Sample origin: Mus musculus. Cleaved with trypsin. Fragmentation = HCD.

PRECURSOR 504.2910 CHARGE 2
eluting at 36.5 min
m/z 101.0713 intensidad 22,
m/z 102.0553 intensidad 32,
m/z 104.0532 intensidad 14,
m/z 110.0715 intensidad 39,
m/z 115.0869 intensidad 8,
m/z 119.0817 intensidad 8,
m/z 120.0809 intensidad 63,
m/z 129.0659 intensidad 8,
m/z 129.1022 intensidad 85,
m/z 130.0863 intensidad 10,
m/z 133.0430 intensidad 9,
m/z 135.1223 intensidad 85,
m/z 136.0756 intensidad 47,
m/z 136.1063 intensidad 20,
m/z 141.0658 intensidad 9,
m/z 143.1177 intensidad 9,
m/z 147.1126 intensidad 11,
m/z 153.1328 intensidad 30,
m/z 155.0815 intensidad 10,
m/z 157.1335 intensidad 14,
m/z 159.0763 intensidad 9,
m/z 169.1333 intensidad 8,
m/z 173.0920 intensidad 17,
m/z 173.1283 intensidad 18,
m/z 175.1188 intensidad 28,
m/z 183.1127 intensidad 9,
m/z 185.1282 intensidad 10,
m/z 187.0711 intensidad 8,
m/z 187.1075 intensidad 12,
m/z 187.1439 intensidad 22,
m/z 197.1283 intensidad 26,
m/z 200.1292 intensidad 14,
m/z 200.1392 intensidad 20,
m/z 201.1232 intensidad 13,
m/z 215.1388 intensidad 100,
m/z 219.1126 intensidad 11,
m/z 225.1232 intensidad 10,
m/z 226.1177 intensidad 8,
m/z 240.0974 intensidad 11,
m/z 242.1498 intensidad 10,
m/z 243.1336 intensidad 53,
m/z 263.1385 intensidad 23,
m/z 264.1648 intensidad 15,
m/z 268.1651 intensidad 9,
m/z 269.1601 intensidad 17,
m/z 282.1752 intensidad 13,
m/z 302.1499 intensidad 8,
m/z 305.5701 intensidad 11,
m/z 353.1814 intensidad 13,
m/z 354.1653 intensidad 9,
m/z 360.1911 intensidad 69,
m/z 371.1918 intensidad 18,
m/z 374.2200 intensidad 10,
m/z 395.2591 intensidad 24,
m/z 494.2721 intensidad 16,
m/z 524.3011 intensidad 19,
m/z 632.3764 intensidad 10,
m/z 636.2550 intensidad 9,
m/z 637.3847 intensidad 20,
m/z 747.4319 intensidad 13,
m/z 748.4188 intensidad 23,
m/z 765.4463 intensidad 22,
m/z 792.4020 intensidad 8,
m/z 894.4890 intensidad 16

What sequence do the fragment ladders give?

Precursor m/z = 504.2910, charge = 2+, neutral mass = 1006.567 Da.

y ions, from the C-terminus, starting at water plus a proton (19.018):
y1 153.1328: +134.1150 = K(+6.02)
y2 282.1752: +129.0424 = E
y3 395.2591: +113.0839 = L/I
y4 524.3011: +129.0420 = E
y5 637.3847: +113.0836 = L/I
y6 765.4463: +128.0616 = Q
y7 894.4890: +129.0427 = E
Step from the last y ion to MH+: 113.09 = L/I

b ladder from the N-terminus, baseline proton = 1.007:
b2 243.1336: +242.1263 = a gap that could be E + L/I, or K + N
b3 371.1918: +128.0582 = Q

Matched to LEQLELEK(+6), 1006.564 Da calc. The steps do not tell L from I, so the letters chosen there are not shown by the ladders.

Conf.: very high
Peak annotations: imm(Q) = 101.0713, imm(E) = 102.0553, y1-H2O = 135.1223, y1-NH3 = 136.1063, y1 = 153.1328, a2 = 215.1388, b2-H2O = 225.1232, b2 = 243.1336, y2-H2O = 264.1648, y2 = 282.1752, b3-H2O = 353.1814, b3-NH3 = 354.1653, b3 = 371.1918, y6-H2O²⁺ = 374.2200, y3 = 395.2591, y4 = 524.3011, y5 = 637.3847, y6-H2O = 747.4319, y6-NH3 = 748.4188, y6 = 765.4463, y7 = 894.4890